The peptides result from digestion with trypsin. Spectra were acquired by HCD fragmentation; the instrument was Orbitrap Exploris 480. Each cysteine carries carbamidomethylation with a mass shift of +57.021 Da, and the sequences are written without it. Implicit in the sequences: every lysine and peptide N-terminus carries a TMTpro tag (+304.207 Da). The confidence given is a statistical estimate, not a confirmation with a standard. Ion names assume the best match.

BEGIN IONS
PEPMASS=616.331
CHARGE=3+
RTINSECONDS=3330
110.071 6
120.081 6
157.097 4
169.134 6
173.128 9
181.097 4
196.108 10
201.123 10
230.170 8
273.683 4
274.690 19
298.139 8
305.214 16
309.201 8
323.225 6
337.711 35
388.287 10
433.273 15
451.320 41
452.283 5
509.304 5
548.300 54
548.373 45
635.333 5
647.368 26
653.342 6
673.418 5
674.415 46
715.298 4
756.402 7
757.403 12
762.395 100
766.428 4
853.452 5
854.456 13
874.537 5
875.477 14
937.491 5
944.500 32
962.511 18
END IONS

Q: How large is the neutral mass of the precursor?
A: Using (m/z − 1.00728) × 3, the mass is 1845.971 Da.

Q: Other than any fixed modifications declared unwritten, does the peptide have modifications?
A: Yes - phosphorylation on S9.

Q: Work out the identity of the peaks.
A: 451.320: y1 +K | 548.373: y2 +P | 274.690: y2++ | 433.273: b1 +Q | 548.300: b2 +D | 647.368: b3 +V | 762.395: b4 +D | 875.477: b5 +L | 962.511: b6 +S | 309.201: y3-H3PO4++ | 674.415: y4-H3PO4 | 337.711: y4-H3PO4++ | 874.537: y6-H3PO4 | 944.500: b6-H2O | 173.128: LS-CO internal | 201.123: LS internal | 305.214: whole tag

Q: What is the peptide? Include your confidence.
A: QDVDLSLGS[+79.9663]PK (very high, 99%)

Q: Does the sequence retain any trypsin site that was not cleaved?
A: None.

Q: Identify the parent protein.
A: Neuroblast differentiation-associated protein AHNAK (AHNAK, Q09666), residues 503 to 513.

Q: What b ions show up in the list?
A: b1, b2, b3, b4, b5 and b6.

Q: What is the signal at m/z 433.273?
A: Assignment for m/z 433.273: b1, i.e. the first residue (Q), charge 1+.